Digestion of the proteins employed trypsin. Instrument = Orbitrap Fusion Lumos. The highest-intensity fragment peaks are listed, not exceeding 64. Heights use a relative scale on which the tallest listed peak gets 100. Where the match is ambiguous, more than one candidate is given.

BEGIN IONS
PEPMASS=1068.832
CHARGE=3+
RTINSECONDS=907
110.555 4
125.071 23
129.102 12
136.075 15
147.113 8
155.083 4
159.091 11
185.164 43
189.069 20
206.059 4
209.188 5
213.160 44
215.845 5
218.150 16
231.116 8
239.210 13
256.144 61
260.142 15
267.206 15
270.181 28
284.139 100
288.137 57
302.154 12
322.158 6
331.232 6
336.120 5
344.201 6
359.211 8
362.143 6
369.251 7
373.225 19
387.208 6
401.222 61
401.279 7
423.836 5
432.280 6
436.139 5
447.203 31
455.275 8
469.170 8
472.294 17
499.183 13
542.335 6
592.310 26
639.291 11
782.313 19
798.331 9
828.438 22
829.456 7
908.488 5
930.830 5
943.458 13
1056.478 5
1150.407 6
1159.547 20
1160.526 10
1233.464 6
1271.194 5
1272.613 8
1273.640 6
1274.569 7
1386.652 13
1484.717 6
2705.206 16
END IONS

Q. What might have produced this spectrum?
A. {"LVMGVPWYGYDYTC(+57.02)LNLSEDHVC(+57.02)TIAK": "almost certain, 99%"}

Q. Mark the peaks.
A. b4 at 401.22, int VMG at 288.14, b2 at 213.16, a2 at 185.16, int PWY at 447.20, y5 at 592.31, y7 at 828.44, y10 at 1159.55, a4 at 373.23, int PWYGYD at 782.31, y2 at 218.15, y22 at 2705.21, imm. Y at 136.08, y8 at 943.46, int YGYD at 499.18, y12 at 1386.65, y1-18 at 129.10, imm. W at 159.09, y1 at 147.11, y11 at 1272.61, int SEDH at 469.17, int VMGV at 387.21, y4 at 432.28, y3 at 331.23, b3 at 344.20, int GYD at 336.12

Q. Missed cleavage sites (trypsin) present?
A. None.

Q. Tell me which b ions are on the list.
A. b2, b3 and b4.